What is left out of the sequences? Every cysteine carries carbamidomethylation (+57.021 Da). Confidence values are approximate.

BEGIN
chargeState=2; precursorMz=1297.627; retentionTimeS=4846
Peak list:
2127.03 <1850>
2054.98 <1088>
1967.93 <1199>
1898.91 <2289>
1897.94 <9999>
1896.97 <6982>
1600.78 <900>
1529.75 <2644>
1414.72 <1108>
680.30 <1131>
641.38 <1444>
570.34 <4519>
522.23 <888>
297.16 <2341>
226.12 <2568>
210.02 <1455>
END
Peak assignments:
mz,ion
226.12,internal PQ
297.16,internal PQA
522.23,b_5-H2O+
570.34,y_5+
641.38,y_6+
680.30,b_7-H2O+
1414.72,y_14+
1529.75,y_15+
1600.78,y_16+
1896.97,y_19+
2054.98,y_21+
Likeliest peptide: ENPQASAPQAADSSQDLAATAPGQLR
Confidence in the match: good, 90%
Mods: none
Formula: C106H172N34O42
Monoisotopic mass: 2593.2368 Da
Matched intensity: 60%
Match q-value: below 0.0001
From protein: Ribonucleoside-diphosphate reductase (nrdA, Q9I4I1)
Protein's organism: Pseudomonas aeruginosa

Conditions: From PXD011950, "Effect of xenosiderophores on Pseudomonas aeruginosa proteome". Species of origin: Pseudomonas aeruginosa PAO1. Sample conditions: strain: PAO1; material: cell lysate; medium: iron-starvation medium. Enzymatic digestion was performed using trypsin. Source instrument: Q Exactive.